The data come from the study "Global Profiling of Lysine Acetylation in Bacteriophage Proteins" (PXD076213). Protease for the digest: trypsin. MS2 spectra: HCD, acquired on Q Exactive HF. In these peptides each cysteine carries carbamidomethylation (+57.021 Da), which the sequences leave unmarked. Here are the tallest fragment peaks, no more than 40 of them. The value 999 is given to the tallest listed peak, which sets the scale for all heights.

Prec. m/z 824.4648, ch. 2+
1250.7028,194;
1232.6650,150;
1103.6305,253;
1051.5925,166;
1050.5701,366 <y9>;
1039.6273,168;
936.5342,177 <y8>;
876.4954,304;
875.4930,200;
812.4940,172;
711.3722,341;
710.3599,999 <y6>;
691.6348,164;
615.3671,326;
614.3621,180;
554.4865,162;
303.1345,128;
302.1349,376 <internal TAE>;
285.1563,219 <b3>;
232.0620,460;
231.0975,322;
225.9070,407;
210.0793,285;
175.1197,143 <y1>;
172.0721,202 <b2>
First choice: GNILSLNLIPHTAER 99%
Modifications: none | Chemical formula: C72H122N22O22 | Bonds covered: 6 of 14 | Neutral mass: 1646.915 Da